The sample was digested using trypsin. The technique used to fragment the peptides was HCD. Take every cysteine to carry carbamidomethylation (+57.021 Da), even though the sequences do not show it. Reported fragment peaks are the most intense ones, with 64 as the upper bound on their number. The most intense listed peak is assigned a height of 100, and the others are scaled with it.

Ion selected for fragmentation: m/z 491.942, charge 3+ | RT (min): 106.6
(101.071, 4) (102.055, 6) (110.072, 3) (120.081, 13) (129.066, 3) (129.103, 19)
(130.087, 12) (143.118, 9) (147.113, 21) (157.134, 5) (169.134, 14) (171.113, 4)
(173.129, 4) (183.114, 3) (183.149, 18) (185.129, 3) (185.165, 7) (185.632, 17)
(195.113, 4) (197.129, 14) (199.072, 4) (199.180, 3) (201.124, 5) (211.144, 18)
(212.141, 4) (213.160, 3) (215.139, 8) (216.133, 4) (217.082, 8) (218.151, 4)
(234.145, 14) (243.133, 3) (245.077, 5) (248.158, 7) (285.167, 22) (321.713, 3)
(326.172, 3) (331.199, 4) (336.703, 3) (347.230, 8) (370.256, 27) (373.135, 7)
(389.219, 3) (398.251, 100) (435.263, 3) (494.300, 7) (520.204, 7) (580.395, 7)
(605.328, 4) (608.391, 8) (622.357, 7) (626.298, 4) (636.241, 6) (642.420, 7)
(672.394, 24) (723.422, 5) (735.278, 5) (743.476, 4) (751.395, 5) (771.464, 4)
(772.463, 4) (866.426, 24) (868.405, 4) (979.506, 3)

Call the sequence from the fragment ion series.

The precursor has m/z 491.942 and charge 3+, which gives a neutral mass of 1472.804 Da.

y series, reading in from the C-terminus, initial value water plus a proton (19.018):
y1 147.113: +128.095 = K
y2 234.145: +87.032 = S
y3 347.230: +113.085 = L/I
y4 494.300: +147.070 = F
y5 622.357: +128.057 = Q
y6 751.395: +129.038 = E
y7 866.426: +115.031 = possibly D
y8 979.506: +113.080 = L/I
The whole peptide (MH+) lies 494.31 above the last y ion, matching a stretch of undetermined residues

The b series is read from the N-terminus and starts from a proton (1.007):
b2 285.167: +284.160 = a gap consistent with Q + R
b3 398.251: +113.084 = L/I
b5 608.391: +210.140 = a gap consistent with L/I + P
b6 723.422: +115.031 = possibly D

b 398.251 plus y 979.506 differs from the neutral mass plus two protons by 97.06 = P

Reading, N- to C-terminus: [284.160 Da]LPL[115.031 Da]EQFLSK (unresolved stretches are given as masses). Read L as L or I.

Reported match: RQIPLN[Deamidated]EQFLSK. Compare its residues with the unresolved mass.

284.160: RQ, 284.160 by calculation
115.031: N[Deamidated], 115.027 by calculation
Calculated mass 1472.799 Da; observed 1472.804 Da.

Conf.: firm
Marked peaks: imm. Q (101.071); imm. E (102.055); imm. F (120.081); y1-H2O (129.103); y1-NH3 (130.087); y1 (147.113); internal LS-CO (173.129); internal LS-H2O (183.114); internal IP-CO (183.149); internal LS (201.124); internal IP (211.144); y2-H2O (216.133); internal N[Deamidated]E-CO (217.082); y2 (234.145); internal N[Deamidated]E (245.077); b4 2+ (248.158); b2 (285.167); internal PLN[Deamidated] (326.172); y3 (347.230); a3 (370.256); internal N[Deamidated]EQ (373.135); internal QFL (389.219); b3 (398.251); y4 (494.300); internal N[Deamidated]EQF (520.204); a5 (580.395); y5-NH3 (605.328); b5 (608.391); y5 (622.357); b6 (723.422); y6 (751.395); y7 (866.426); y8 (979.506)